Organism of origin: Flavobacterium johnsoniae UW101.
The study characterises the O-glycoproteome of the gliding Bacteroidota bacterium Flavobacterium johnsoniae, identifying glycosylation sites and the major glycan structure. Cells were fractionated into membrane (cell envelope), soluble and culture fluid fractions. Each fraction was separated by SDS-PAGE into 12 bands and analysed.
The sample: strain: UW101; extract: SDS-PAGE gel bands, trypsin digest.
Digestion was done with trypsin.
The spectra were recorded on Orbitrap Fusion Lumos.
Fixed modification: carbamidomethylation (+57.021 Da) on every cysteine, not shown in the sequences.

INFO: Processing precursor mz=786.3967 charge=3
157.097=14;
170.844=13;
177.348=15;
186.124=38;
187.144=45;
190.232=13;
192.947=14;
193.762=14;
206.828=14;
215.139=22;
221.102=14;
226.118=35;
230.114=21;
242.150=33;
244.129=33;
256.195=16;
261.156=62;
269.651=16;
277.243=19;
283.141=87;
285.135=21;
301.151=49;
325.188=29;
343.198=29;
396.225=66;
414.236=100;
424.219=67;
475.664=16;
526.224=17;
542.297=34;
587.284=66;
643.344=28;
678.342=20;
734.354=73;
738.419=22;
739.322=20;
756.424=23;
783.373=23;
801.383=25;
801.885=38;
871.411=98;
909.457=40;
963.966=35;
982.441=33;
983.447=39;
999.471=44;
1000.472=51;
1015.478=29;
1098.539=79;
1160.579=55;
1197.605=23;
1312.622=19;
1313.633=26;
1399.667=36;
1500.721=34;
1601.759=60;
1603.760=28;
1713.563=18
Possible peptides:
#1 DGKLQTITTSDVVQHFYYNK: 99%
Mods: none
Molecular formula: C106H161N27O34
Theoretical neutral mass: 2356.1699 Da
Matched intensity: 80%
Backbone bonds with an ion: 16 of 19
Source protein: YD repeat-containing protein (Fjoh_1170, A5FKR2)
Position in protein: 52-71
Organism: Flavobacterium johnsoniae
Observed mass: 2356.168 Da
Order not shown by the fragments: D1-K3, N19-K20
Fragment assignments: 414.24 [b_4]; 871.41 [y_6]; 283.14 [b_3-H2O]; 1098.54 [y_8]; 734.35 [y_5]; 424.22 [y_3]; 587.28 [y_4]; 396.23 [b_4-H2O]; 261.16 [y_2]; 1601.76 [y_13]; 1160.58 [b_11]; 1000.47 [y_7 iso1]; 301.15 [b_3]; 187.14 [internal TI-CO]; 999.47 [y_7]; 983.45 [y_7-NH3 iso1]; 186.12 [internal GK]; 801.89 [y_13 2+ iso1]; 1399.67 [y_11]; 963.97 [y_16-NH3 2+]; 1500.72 [y_12]; 542.30 [b_5]; 982.44 [y_7-NH3]; 242.15 [internal LQ]; 244.13 [y_2-NH3]; 343.20 [internal LQT]; 325.19 [internal LQT-H2O]; 643.34 [b_6]; 1313.63 [y_10 iso1]; 801.38 [y_13 2+]; 756.42 [b_7]; 1197.61 [y_9]; 215.14 [internal TI]; 738.42 [b_7-H2O]; 285.14 [internal HF]; 230.11 [internal QT]; 1312.62 [y_10]